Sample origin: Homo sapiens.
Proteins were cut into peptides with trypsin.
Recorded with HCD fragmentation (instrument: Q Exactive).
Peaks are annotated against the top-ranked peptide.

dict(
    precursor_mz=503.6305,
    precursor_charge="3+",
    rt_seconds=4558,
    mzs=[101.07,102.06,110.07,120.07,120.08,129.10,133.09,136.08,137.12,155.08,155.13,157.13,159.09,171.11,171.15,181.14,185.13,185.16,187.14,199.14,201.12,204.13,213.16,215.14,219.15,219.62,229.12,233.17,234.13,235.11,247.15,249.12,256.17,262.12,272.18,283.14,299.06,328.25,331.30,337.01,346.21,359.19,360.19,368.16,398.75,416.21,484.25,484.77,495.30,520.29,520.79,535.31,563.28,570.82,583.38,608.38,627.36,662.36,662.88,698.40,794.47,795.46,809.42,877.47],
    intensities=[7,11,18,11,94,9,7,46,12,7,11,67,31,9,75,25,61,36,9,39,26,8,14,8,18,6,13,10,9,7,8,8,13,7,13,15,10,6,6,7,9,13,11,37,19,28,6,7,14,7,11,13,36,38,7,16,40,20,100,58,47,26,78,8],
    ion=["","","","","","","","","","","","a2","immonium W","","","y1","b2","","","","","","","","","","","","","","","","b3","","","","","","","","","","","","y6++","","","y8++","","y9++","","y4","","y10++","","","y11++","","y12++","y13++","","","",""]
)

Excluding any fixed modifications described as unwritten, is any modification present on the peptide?
Yes - a heavy SILAC label on R9 and a heavy SILAC label on R14.

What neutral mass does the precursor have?
The value is 1507.870 Da, the product of (m/z − 1.00728) and 3.

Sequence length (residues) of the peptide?
Residues: 14.

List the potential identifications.
LAALTAGDR(+6.02)VPWAR(+6.02), probability 99%

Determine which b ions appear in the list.
b2 and b3.